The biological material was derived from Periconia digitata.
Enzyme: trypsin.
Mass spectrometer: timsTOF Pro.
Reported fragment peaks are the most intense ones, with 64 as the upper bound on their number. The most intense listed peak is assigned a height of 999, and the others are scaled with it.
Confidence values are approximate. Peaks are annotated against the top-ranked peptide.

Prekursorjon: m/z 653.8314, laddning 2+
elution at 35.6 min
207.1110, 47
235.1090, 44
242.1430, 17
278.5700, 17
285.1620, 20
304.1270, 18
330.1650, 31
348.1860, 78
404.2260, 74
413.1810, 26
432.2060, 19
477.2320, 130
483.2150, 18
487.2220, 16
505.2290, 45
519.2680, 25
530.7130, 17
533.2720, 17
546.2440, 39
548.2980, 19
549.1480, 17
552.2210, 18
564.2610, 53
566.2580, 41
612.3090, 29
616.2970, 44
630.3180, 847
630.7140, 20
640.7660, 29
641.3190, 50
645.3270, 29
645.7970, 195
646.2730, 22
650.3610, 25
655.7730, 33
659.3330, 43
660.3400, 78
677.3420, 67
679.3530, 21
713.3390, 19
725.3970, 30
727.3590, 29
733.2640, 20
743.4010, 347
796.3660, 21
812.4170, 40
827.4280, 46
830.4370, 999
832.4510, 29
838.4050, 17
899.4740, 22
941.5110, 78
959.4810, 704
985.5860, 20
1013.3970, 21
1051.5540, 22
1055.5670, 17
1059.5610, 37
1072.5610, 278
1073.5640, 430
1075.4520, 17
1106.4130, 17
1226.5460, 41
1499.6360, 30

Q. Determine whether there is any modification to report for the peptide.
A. No modifications to list.

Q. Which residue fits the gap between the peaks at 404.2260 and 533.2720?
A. The interval measures 129.0460 and matches glutamate (E), residue mass 129.0426.

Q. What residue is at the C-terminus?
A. It is lysine (K).

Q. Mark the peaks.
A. y3 +WAK at 404.2260, y4 +E at 533.2720, y5 +P at 630.3180, y6 +I at 743.4010, y7 +S at 830.4370, y8 +E at 959.4810, y9 +L at 1072.5610, b2 +SF at 235.1090, b3 +L at 348.1860, b4 +E at 477.2320, b5 +S at 564.2610, b6 +I at 677.3420, y5-H2O at 612.3090, y6-H2O at 725.3970, y7-H2O at 812.4170, b5-H2O at 546.2440, b6-H2O at 659.3330, a2 at 207.1110, precursor-NH3^2 at 645.3270, int. LES at 330.1650, int. PEW at 413.1810

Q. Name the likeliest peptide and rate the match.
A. SFLESIPEWAK (high, 99%)

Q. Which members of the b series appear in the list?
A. b2, b3, b4, b5 and b6.

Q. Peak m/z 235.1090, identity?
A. m/z 235.1090 is labelled b2, which refers to the first 2 residues (SF), charge 1+.

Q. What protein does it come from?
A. UDP-N-acetylglucosamine diphosphorylase (PDIGIT_LOCUS12813, A0A9W4XT37), residues 367 to 377.

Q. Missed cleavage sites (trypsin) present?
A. Missed sites: 0.